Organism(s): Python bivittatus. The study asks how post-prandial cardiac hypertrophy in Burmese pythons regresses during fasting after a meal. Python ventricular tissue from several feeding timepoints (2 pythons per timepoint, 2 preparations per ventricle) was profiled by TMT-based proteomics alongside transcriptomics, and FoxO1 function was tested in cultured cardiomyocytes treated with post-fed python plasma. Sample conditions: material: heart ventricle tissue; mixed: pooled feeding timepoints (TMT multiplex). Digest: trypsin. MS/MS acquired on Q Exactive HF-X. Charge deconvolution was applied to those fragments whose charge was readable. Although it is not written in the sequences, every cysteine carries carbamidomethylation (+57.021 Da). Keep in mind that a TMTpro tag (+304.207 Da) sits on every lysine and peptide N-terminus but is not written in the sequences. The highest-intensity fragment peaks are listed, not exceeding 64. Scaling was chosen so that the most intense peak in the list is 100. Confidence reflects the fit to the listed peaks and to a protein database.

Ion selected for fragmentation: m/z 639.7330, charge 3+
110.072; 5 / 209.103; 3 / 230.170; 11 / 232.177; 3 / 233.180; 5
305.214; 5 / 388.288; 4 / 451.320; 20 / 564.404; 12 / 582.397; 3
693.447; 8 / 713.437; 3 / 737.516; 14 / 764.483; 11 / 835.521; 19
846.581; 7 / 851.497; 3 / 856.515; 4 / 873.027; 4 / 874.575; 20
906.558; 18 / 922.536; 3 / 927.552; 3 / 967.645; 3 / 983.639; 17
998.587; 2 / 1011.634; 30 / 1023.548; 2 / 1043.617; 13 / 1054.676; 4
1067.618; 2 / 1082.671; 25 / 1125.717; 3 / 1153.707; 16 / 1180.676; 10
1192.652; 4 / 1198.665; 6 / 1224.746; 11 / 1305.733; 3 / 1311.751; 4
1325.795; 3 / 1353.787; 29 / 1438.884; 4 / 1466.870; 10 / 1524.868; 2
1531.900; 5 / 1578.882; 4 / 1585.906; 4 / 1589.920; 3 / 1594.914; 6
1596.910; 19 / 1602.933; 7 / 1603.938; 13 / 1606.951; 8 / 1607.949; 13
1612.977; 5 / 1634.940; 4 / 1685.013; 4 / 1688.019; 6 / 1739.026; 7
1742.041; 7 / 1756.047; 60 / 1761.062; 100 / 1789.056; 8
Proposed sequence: KHHAAAEIK
Confidence: confident, 99%
Runners-up: none found
Mods: only the fixed ones
Formula: C68[13C]21H148N18[15N]6O21
Intensity explained: 47%
Protein: Spectrin beta chain, erythrocytic-like (LOC103067093, A0A9F2WA83)
Residues: 1698-1706
Organism: Python bivittatus
Interpreted peaks: 110.07 imm H, 209.10 int. HA, 305.21 cleaved tag, 451.32 y1, 564.40 y2, 693.45 y3, 737.52 b1, 764.48 y4, 835.52 y5, 846.58 a2, 874.58 b2, 906.56 y6, 983.64 a3, 1011.63 b3, 1043.62 y7, 1054.68 a4, 1082.67 b4, 1125.72 a5, 1153.71 b5, 1180.68 y8, 1224.75 b6, 1325.80 a7, 1353.79 b7, 1438.88 a8, 1466.87 b8